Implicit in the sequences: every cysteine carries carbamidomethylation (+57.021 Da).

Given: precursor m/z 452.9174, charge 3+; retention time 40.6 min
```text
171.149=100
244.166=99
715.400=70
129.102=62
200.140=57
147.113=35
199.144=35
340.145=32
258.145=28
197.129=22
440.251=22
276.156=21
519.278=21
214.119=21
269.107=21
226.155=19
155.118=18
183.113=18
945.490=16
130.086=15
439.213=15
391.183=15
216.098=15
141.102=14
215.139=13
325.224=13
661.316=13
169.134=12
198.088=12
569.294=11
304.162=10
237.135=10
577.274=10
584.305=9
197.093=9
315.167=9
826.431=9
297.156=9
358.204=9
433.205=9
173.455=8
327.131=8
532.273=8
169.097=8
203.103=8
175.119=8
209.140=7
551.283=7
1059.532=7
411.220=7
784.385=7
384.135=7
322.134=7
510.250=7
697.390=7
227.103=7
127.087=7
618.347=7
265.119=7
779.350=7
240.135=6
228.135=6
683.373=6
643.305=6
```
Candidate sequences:
#1 VVVNTEPVKDEK 99%
PTMs: none
Monoisotopic mass: 1355.7296 Da
Mass error: +0.5 ppm
Intensity explained: 46%
Bonds covered: 9 of 11
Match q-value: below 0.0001
Protein match: Protein translocase subunit SecA (secA, Q8RI93)
Residues: 835-846
Order taken from the database: T5-E6
Fragment assignments:
| m/z | ion |
|---|---|
| 129.10 | y1-H2O |
| 130.09 | y1-NH3 |
| 147.11 | y1 |
| 171.15 | a2 |
| 199.14 | b2 |
| 258.15 | y2-H2O |
| 276.16 | y2 |
| 297.16 | internal-VNT-H2O |
| 315.17 | internal-VNT |
| 325.22 | internal-PVK |
| 358.20 | y6 2+ |
| 391.18 | y3 |
| 440.25 | internal-PVKD |
| 519.28 | y4 |
| 569.29 | internal-PVKDE |
| 618.35 | y5 |
| 697.39 | y6-H2O |
| 715.40 | y6 |
| 826.43 | y7-H2O |
| 945.49 | y8 |
| 1059.53 | y9 |

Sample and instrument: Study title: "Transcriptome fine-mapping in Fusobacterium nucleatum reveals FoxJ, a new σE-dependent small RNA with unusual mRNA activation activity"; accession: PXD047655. Species: Fusobacterium nucleatum subsp. nucleatum ATCC 23726. Sample details: strain: ATCC 23726; material: cells; genome: NZ_CP028109.1. Enzyme used for proteolysis: trypsin. Instrument = Orbitrap Fusion; fragmentation = HCD.